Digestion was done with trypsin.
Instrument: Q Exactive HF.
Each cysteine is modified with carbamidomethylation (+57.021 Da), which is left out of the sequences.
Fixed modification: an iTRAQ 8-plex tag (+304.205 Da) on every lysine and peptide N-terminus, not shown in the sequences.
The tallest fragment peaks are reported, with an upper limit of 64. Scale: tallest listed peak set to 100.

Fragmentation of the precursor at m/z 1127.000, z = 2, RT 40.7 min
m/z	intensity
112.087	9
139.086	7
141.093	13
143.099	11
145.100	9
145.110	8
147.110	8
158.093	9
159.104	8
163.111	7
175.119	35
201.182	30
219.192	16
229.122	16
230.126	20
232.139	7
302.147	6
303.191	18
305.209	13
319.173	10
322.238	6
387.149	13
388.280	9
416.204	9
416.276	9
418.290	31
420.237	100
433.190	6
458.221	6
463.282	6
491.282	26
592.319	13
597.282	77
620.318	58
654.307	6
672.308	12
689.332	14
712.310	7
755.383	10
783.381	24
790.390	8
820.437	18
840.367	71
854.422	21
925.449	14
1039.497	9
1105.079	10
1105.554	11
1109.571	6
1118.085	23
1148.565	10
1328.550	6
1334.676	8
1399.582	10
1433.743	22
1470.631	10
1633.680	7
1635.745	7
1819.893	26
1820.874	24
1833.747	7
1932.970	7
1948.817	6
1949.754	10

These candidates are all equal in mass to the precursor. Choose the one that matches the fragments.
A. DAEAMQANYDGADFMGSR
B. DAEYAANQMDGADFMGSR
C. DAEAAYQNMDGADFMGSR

Selected: B, DAEYAANQMDGADFMGSR. Matched b and y ions by option: 11 for A, 17 for B and 13 for C.

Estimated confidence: very high
Fragment ions: y1 175.119, y3 319.173, y5 597.282, y6 712.310, y8 840.367, y12 1328.550, y13 1399.582, y15 1633.680, y17 1833.747, b1 420.237, b2 491.282, b3 620.318, b4 783.381, b5 854.422, b6 925.449, b7 1039.497, b11 1470.631, y1-NH3 158.093, y3-NH3 302.147, y4-NH3 433.190, a2 463.282, a3 592.319, a4 755.383, imm R-NH3 112.087